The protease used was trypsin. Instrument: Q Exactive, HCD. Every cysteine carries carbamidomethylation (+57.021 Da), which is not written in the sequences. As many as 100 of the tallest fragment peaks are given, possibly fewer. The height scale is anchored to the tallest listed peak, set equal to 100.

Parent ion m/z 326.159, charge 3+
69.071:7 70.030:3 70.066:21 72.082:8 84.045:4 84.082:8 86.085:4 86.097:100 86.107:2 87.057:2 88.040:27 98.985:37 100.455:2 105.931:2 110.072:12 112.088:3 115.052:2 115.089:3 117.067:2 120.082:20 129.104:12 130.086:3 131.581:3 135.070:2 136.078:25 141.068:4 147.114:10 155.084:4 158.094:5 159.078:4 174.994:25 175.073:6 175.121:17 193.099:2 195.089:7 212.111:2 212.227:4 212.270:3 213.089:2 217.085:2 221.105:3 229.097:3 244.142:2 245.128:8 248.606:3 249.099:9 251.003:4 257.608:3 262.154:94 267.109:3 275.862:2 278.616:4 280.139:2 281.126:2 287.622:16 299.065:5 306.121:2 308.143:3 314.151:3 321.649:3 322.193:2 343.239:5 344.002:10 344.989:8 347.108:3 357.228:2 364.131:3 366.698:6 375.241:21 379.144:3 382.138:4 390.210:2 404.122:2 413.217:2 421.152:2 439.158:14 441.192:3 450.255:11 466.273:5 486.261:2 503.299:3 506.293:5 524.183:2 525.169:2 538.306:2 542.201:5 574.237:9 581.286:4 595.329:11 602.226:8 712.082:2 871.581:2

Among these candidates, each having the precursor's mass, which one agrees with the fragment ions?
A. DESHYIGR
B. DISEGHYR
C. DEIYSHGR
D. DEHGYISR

The answer is DEHGYISR, option D. Matched ions (b and y): 2 for A, 1 for B, 2 for C and 10 for D.

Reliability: very high, 99%
Matched peaks:
| m/z | ion |
|---|---|
| 86.097 | imm. L/I |
| 262.154 | y2 |
| 88.040 | a1 |
| 136.078 | imm. Y |
| 375.241 | y3 |
| 175.121 | y1 |
| 439.158 | b4 |
| 110.072 | imm. H |
| 595.329 | y5 |
| 574.237 | a5 |
| 602.226 | b5 |
| 245.128 | y2-17 |
| 195.089 | internal-HG |
| 366.698 | y6^2+ |
| 158.094 | y1-17 |
| 382.138 | b3 |
| 84.045 | imm. E-18 |
| 112.088 | imm. R-17 |
| 131.581 | y2^2+ |
| 364.131 | b3-18 |
| 538.306 | y4 |
| 217.085 | a2 |
| 421.152 | b4-18 |
| 357.228 | y3-18 |
| 244.142 | y2-18 |